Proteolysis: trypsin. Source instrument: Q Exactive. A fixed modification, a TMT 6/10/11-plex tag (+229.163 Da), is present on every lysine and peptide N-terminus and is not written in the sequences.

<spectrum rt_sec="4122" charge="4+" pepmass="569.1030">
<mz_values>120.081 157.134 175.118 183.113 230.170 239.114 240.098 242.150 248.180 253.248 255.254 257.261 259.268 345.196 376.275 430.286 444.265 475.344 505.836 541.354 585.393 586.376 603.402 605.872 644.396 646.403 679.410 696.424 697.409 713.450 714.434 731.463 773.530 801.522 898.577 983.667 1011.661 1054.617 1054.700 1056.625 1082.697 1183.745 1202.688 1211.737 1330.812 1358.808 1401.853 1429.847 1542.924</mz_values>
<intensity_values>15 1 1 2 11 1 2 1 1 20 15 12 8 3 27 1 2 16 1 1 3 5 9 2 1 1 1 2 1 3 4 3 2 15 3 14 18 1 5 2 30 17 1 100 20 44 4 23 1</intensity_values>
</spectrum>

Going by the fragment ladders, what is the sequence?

The neutral mass of the precursor (m/z 569.1030, 4+) is 2272.383 Da.

Start at 19.018 (water plus a proton) and follow the y series from the C-terminus:
y1 376.275: +357.257 = K(+229.16)
y2 475.344: +99.069 = V
y3 603.402: +128.058 = Q
y4 731.463: +128.061 = Q
Remaining mass between the last y ion and MH+: 1541.93 = unidentified residues

In the b series, reading runs from the N-terminus and begins at a proton (1.007):
b1 345.196: +344.189 = D with the terminal +229.16
b2 444.265: +99.069 = V
b3 801.522: +357.257 = K(+229.16)
b4 898.577: +97.055 = P
b5 1011.661: +113.084 = L/I
b6 1082.697: +71.036 = A
b7 1211.737: +129.040 = E
b8 1358.808: +147.071 = F
b9 1429.847: +71.039 = A
b10 1542.924: +113.077 = L/I

DVKPIAEFALQQVK is the matched peptide, and its calculated mass is 2272.376 Da. The masses do not tell L from I, so that choice is not read from the ladders.

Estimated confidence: secure
Peak identities:
mz,ion
376.275,y1 +K
475.344,y2 +V
603.402,y3 +Q
731.463,y4 +Q
345.196,b1 +D
444.265,b2 +V
801.522,b3 +K
898.577,b4 +P
1011.661,b5 +I
1082.697,b6 +A
1211.737,b7 +E
1358.808,b8 +F
1429.847,b9 +A
1542.924,b10 +L
585.393,y3-H2O
586.376,y3-NH3
713.450,y4-H2O
714.434,y4-NH3
679.410,y10-H2O^2
773.530,a3
983.667,a5
1054.700,a6
1183.745,a7
1330.812,a8
1401.853,a9
242.150,internal LQ
120.081,F immonium
230.170,tag ion